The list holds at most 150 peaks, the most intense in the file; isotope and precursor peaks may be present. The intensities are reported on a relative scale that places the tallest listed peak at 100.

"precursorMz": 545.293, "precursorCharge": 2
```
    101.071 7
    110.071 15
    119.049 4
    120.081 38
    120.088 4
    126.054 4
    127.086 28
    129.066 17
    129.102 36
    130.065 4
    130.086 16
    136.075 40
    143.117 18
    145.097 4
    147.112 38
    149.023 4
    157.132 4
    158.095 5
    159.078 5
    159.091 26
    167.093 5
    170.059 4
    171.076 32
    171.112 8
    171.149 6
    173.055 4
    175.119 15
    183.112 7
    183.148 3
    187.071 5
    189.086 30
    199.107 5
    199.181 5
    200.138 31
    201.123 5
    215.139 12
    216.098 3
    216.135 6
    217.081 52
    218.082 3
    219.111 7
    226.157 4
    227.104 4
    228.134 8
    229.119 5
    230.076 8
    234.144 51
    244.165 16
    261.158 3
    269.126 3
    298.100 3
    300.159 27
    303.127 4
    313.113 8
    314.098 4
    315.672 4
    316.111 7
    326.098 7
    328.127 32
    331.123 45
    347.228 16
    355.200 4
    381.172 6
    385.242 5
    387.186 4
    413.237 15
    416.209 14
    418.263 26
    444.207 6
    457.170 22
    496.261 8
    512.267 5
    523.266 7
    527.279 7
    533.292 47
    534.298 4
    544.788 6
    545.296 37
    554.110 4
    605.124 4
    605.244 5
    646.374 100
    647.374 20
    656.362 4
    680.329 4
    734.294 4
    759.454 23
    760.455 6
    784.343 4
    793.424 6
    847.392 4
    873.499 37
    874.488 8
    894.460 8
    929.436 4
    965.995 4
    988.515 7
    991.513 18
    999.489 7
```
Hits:
- TDNIIDAISK, probability 99%
Modified residues: none
Chemical formula: C46H80N12O18
Calculated mass: 1088.5714 Da
Bond coverage: 8 of 9
Protein: 4-hydroxyphenylpyruvate dioxygenase (hpd, Q76NV5)
Position in protein: 257-266
Precursor neutral mass: 1088.571 Da
Stretches of unproven order: T1-D2
Explained peaks:
mz,ion
129.102,y1-H2O
130.086,y1-NH3
147.112,y1
159.078,internal DA-CO
183.112,internal IS-H2O
187.071,internal DA
189.086,a2
200.138,internal NI-CO
201.123,internal IS
216.135,y2-H2O
217.081,b2
218.082,b2 isotope
228.134,internal NI
229.119,internal ID
230.076,internal DN
234.144,y2
303.127,a3
313.113,b3-H2O
314.098,b3-NH3
331.123,b3
347.228,y3
387.186,internal DAIS
413.237,internal IIDA
416.209,a4
418.263,y4
444.207,b4
533.292,y5
534.298,y5 isotope
646.374,y6
647.374,y6 isotope
759.454,y7
760.455,y7 isotope
873.499,y8

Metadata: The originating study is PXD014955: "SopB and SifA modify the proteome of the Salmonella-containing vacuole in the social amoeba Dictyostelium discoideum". Species listed for the study: Dictyostelium discoideum and Salmonella enterica subsp. enterica serovar Typhimurium str. 14028S. The sample: fraction: gel slice 7. Protein cleavage by trypsin. Fragmentation was carried out by HCD, with Q Exactive as the instrument.